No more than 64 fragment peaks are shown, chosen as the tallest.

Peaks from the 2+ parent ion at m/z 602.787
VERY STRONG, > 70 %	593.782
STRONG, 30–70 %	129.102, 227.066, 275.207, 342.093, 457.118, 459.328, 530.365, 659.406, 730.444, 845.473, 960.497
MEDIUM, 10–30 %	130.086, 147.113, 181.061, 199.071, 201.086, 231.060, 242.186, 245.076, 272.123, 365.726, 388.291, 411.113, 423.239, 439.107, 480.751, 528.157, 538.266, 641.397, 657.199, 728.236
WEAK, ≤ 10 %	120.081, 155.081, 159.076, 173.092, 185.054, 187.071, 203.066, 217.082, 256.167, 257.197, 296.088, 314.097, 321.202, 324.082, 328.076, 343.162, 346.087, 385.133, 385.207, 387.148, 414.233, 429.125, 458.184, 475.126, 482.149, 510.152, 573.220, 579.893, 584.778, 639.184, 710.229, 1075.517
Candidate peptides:
1) EDDDAEAALKK | 0.99
Modifications: none; Bond coverage: 10 of 10; Protein match: THUMP domain-containing protein 1 (THUMPD1, Q9NXG2); Protein's organism: Homo sapiens
Peak identities:
- 129.102: y(1)-H2O+
- 130.086: y(1)-NH3+
- 147.113: y(1)+
- 159.076: internal DA-CO
- 173.092: internal AE-CO
- 187.071: internal DA
- 201.086: internal AE
- 203.066: internal DD-CO
- 217.082: a(2)+
- 227.066: b(2)-H2O+
- 231.060: internal DD
- 242.186: internal LK
- 245.076: b(2)+
- 256.167: internal AAL
- 257.197: y(2)-H2O+
- 272.123: internal AEA
- 275.207: y(2)+
- 321.202: y(6)-H2O++
- 342.093: b(3)-H2O+
- 343.162: internal AEAA
- 346.087: internal DDD
- 365.726: y(7)++
- 385.207: internal EAAL
- 387.148: internal DAEA
- 388.291: y(3)+
- 414.233: y(8)-H2O++
- 423.239: y(8)++
- 457.118: b(4)-H2O+
- 459.328: y(4)+
- 475.126: b(4)+
- 480.751: y(9)++
- 528.157: b(5)-H2O+
- 530.365: y(5)+
- 538.266: y(10)++
- 593.782: p-H2O++
- 641.397: y(6)-H2O+
- 657.199: b(6)-H2O+
- 659.406: y(6)+
- 728.236: b(7)-H2O+
- 730.444: y(7)+
- 845.473: y(8)+
- 960.497: y(9)+
- 1075.517: y(10)+

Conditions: The origin of the sample is Homo sapiens. How were the ions fragmented? By HCD.